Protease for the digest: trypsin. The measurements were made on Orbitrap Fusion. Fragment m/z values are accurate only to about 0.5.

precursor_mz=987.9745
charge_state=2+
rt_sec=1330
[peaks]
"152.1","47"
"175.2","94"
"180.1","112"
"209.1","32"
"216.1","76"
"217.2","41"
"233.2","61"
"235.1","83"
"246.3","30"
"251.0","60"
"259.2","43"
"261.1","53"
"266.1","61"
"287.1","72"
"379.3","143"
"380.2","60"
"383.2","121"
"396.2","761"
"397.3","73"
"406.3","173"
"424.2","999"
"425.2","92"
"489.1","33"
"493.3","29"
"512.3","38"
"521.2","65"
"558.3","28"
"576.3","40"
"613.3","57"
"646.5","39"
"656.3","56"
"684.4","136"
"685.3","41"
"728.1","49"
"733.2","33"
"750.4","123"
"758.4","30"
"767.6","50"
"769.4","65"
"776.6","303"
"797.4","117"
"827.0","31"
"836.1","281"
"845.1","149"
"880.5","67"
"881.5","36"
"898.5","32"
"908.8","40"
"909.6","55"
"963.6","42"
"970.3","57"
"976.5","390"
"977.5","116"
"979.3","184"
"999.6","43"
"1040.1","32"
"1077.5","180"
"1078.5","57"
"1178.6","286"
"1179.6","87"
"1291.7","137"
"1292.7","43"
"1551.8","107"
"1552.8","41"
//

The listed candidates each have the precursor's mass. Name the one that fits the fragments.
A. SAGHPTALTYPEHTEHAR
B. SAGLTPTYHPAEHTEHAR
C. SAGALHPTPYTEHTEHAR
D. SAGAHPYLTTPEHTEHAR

D - SAGAHPYLTTPEHTEHAR. Per candidate, the matched b and y ions number 12 for A, 9 for B, 11 for C and 25 for D.

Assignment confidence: very strong, 99%
Interpreted peaks: {"175.2": "y1", "216.1": "b3", "246.3": "y2", "259.2": "a4", "287.1": "b4", "383.2": "y3", "396.2": "a5", "406.3": "b5-H2O", "424.2": "b5", "425.2": "b5 iso1", "493.3": "a6", "512.3": "y4", "521.2": "b6", "613.3": "y5", "646.5": "y11 2+", "656.3": "a7", "684.4": "b7", "685.3": "b7 iso1", "728.1": "y12 2+", "750.4": "y6", "769.4": "a8", "776.6": "y13 2+", "797.4": "b8", "836.1": "y14-H2O 2+", "845.1": "y14 2+", "898.5": "b9", "976.5": "y8", "977.5": "y8 iso1", "979.3": "prec-H2O 2+", "999.6": "b10", "1077.5": "y9", "1178.6": "y10", "1179.6": "y10 iso1", "1291.7": "y11", "1292.7": "y11 iso1", "1551.8": "y13", "1552.8": "y13 iso1"}